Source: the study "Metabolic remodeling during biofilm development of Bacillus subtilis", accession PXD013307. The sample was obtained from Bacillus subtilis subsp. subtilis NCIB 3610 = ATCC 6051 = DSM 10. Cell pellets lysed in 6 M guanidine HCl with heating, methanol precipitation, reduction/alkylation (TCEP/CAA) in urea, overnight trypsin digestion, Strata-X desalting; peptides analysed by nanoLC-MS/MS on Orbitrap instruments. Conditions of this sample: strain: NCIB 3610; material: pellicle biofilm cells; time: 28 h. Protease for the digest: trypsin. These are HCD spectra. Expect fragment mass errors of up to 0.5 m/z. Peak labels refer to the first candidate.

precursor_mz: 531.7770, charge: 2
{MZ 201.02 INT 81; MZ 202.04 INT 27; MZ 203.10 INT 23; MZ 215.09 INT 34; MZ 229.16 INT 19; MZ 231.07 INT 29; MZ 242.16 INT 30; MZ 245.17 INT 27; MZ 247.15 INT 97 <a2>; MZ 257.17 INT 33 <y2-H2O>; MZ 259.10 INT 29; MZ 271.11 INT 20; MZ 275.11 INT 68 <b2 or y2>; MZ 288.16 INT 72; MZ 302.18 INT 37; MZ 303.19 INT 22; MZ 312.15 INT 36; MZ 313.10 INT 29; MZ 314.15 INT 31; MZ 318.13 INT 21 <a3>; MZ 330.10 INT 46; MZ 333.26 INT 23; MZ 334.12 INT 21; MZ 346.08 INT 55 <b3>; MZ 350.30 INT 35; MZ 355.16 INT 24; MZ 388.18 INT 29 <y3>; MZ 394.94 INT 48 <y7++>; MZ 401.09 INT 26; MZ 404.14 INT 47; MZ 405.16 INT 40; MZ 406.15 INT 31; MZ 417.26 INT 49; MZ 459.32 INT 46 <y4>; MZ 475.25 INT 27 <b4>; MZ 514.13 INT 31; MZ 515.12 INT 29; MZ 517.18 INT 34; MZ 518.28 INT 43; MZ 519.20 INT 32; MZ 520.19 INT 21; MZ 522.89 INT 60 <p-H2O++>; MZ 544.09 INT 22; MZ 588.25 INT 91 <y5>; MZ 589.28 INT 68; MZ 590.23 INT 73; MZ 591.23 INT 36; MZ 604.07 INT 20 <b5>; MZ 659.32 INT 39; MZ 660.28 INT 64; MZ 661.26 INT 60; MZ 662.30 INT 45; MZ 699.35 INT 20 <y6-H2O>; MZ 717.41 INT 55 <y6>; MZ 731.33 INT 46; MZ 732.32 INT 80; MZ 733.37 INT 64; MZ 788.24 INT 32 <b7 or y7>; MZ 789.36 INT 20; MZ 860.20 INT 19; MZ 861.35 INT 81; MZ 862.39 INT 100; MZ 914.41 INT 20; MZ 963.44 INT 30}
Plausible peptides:
  (pyro)-QYAEEALKK (99%)
Formula: C48H75N11O16
Monoisotopic mass: 1061.5393 Da
Measured neutral mass: 1061.539 Da
Residues whose order the peaks leave open: Q1-Y2, L7-K9